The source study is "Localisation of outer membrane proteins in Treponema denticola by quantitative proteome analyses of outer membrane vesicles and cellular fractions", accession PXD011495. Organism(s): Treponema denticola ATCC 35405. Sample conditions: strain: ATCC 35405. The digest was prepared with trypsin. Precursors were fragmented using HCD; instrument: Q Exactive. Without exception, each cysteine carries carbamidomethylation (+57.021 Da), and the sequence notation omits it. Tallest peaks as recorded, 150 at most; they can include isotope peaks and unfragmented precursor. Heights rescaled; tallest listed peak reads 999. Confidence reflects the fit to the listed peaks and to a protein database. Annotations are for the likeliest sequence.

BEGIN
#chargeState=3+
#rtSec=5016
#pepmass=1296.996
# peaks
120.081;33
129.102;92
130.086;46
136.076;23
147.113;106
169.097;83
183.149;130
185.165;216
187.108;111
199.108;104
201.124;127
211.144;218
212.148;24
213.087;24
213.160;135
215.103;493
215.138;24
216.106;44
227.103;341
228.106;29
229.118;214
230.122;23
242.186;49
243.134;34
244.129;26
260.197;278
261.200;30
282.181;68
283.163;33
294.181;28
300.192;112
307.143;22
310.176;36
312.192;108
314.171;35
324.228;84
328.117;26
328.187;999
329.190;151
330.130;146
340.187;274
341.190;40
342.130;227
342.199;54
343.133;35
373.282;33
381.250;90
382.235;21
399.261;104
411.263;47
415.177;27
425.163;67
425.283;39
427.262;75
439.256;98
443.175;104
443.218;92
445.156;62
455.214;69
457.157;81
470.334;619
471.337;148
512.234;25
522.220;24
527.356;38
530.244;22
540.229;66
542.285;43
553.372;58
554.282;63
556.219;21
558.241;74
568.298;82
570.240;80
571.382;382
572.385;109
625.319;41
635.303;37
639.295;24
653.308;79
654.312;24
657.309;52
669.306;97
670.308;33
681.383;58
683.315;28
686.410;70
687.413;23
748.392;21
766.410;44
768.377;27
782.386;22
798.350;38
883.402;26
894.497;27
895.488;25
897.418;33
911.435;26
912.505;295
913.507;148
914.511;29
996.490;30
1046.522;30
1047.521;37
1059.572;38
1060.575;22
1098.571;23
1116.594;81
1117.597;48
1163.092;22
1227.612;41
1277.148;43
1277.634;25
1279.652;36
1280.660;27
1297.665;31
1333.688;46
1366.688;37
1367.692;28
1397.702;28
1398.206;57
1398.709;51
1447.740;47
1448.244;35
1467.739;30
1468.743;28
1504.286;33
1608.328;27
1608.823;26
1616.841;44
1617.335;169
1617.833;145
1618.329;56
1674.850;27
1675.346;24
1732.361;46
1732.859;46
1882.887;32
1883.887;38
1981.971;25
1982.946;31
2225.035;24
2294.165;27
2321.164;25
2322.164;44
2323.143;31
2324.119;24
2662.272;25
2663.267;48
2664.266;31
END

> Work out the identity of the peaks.
- y1, 147.113
- y2, 260.197
- y3, 373.282
- y4, 470.334
- y5, 571.382
- y6, 686.410
- y8, 912.505
- y9, 1059.572
- y10, 1116.594
- y11, 1279.652
- y12, 1366.688
- y13, 1467.739
- y24++, 1397.702
- y28++, 1616.841
- b2, 215.103
- b3, 328.187
- b5, 542.285
- b6, 657.309
- b8, 883.402
- b9, 996.490
- y1-H2O, 129.102
- y1-NH3, 130.086
- y2-H2O, 242.186
- y5-H2O, 553.372
- y8-H2O, 894.497
- y28-NH3++, 1608.328
- b3-H2O, 310.176
- b6-H2O, 639.295
- a2, 187.108
- a3, 300.192
- int(PI-CO), 183.149
- int(LV-CO), 185.165
- int(TP), 199.108
- int(DL-CO), 201.124
- int(PI), 211.144
- int(DP), 213.087
- int(LV), 213.160
- int(TL), 215.138
- int(PE), 227.103
- int(DL), 229.118
- int(EL), 243.134
- int(TPI-H2O), 294.181
- int(TPI), 312.192
- int(PII), 324.228
- int(DDP), 328.117
- int(VDD), 330.130
- int(PEL), 340.187
- int(DPE), 342.130
- int(PELV), 439.256
- int(PEDT), 443.175
- int(DPEL), 455.214
- int(DDPE), 457.157
- int(PEDTP), 540.229
- int(PELVE), 568.298
- int(PELVEL), 681.383
- Imm-F, 120.081
- Imm-Y, 136.076
- int(PI) isotope, 212.148
- b2 isotope, 216.106
- int(PE) isotope, 228.106
- int(DL) isotope, 230.122
- y2 isotope, 261.200
- b3 isotope, 329.190
- int(PEL) isotope, 341.190
- int(DPE) isotope, 343.133
- y4 isotope, 471.337
- y5 isotope, 572.385
- y6 isotope, 687.413
- y8 isotope, 913.507
- y8 2nd isotope, 914.511
- y9 isotope, 1060.575
- y10 isotope, 1117.597
- y11 isotope, 1280.660
- y12 isotope, 1367.692
- y24++ isotope, 1398.206
- y24++ 2nd isotope, 1398.709
- y13 isotope, 1468.743
- y28-NH3++ isotope, 1608.823

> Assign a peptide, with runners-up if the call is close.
{"VDLVDDPELVELVEEEVRETLTSYGFPEDTPIIK": "near certain"}

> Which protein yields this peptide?
Elongation factor Tu (tuf, Q73PN3), residues 138 to 171.

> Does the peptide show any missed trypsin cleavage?
It contains 1, located after R18.

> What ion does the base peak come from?
At m/z 328.187: b3, corresponding to the first 3 residues (VDL), charge 1+.

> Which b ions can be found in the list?
b2, b3, b5, b6, b8 and b9.